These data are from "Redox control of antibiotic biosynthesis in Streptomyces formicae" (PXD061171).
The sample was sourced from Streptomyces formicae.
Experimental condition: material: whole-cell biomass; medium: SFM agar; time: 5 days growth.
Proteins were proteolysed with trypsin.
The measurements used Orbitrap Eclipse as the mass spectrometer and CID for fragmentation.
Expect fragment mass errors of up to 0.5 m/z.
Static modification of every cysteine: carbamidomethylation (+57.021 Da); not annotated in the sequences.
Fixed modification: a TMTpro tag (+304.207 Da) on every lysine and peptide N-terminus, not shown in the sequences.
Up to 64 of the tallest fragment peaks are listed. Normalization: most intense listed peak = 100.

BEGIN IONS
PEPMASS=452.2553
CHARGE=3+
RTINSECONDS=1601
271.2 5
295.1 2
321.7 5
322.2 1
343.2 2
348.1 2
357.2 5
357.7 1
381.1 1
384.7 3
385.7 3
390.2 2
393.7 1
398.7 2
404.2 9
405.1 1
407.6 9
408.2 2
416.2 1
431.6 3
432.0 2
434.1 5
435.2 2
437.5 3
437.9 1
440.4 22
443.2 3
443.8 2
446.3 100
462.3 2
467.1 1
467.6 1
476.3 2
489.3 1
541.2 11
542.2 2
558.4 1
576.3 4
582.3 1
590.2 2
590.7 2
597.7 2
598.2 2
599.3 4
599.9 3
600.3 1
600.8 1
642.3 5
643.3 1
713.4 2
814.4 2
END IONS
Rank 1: ALSHTHGATR 99%
Matched intensity: 64%; Backbone bonds with an ion: 4 of 9; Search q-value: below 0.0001; Precursor neutral mass: 1353.744 Da; Stretches of unproven order: A1-S3, G7-R10
Annotated peaks:
- 404.2: y4
- 541.2: y5
- 271.2: y5^2
- 642.3: y6
- 321.7: y6^2
- 576.3: b3
- 713.4: b4
- 357.2: b4^2
- 407.6: b5^2
- 398.7: b5-18^2
- 446.3: precursor-18^3
- 405.1: y4 isotope
- 542.2: y5 isotope
- 643.3: y6 isotope